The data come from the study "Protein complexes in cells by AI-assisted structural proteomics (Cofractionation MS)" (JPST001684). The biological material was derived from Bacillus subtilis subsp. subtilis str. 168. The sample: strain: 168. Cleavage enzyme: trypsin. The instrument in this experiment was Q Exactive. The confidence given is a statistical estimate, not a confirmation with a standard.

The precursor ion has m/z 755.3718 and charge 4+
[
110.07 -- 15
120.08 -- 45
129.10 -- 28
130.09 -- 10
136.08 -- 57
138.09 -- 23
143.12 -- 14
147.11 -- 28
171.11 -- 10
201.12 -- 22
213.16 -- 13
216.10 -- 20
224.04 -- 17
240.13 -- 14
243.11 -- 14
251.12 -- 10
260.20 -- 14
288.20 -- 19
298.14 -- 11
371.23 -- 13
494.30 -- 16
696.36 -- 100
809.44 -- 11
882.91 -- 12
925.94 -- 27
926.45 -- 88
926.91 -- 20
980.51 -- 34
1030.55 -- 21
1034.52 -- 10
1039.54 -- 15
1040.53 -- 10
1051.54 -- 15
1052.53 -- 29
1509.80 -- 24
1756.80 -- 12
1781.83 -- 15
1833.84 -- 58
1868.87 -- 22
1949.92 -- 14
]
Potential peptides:
  QYMHDYYTPDRVVISVAGNISDSFIK: very likely
Theoretical neutral mass: 3017.4593 Da; Mass error: -0.4 ppm; Backbone bonds with an ion: 9 of 25; Protein: Uncharacterized zinc protease YmxG (ymxG, Q04805); Protein's organism: Bacillus subtilis; Residues whose order the peaks leave open: Q1-I14, G18-N19, S21-D22, S23-F24
Interpreted peaks:
[
110.07 -- 15 "Imm-H"
120.08 -- 45 "Imm-F"
129.10 -- 28 "y1-H2O"
130.09 -- 10 "y1-NH3"
136.08 -- 57 "Imm-Y"
138.09 -- 23 "n/a"
143.12 -- 14 "int(VA-CO)"
147.11 -- 28 "y1"
171.11 -- 10 "int(VA)"
201.12 -- 22 "int(IS)"
213.16 -- 13 "int(VI)"
216.10 -- 20 "n/a"
224.04 -- 17 "n/a"
240.13 -- 14 "n/a"
243.11 -- 14 "int(AGN)"
251.12 -- 10 "n/a"
260.20 -- 14 "y2"
288.20 -- 19 "n/a"
298.14 -- 11 "n/a"
371.23 -- 13 "int(ISVA)"
494.30 -- 16 "y4"
696.36 -- 100 "y6"
809.44 -- 11 "y7"
882.91 -- 12 "b14-NH3²⁺"
925.94 -- 27 "b15-H2O²⁺"
926.45 -- 88 "n/a"
926.91 -- 20 "n/a"
980.51 -- 34 "y9"
1030.55 -- 21 "n/a"
1034.52 -- 10 "y10-NH3"
1039.54 -- 15 "n/a"
1040.53 -- 10 "n/a"
1051.54 -- 15 "y10"
1052.53 -- 29 "n/a"
1509.80 -- 24 "n/a"
1756.80 -- 12 "n/a"
1781.83 -- 15 "b14"
1833.84 -- 58 "n/a"
1868.87 -- 22 "b15"
1949.92 -- 14 "b16-H2O"
]